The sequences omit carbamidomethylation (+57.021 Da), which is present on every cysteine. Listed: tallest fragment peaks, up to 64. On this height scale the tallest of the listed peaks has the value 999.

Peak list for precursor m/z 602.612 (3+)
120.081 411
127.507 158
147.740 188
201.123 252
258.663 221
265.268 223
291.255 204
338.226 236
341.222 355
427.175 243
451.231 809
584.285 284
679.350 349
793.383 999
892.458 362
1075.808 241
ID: AM[Oxidation]SIM[Oxidation]NSFVNDIFER (prob. 0.90)
PTMs: oxidation on M2 and oxidation on M5 | Formula: C77H120N20O26S2 | Monoisotopic mass: 1804.8124 Da | Matched intensity: 57% | Protein: Histone H2B (LOC118278906, A0A9R0DHW5) | Position in protein: 57-71 | Neutral mass: 1804.814 Da
Fragment matches:
- y6, 793.38
- y3, 451.23
- imm. F, 120.08
- y7, 892.46
- y5, 679.35
- internal SI, 201.12

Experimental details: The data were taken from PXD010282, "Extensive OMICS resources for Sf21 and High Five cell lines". The study covers Spodoptera frugiperda and Trichoplusia ni. Recorded for this sample: strain: High Five; material: cells; extract: tryptic peptides, high pH reversed-phase prefractionated; method: MaxQuant Andromeda peak list, HCD FTMS. The peptides result from digestion with trypsin. Fragment peaks have been charge-reduced to 1+ wherever their charge could be determined.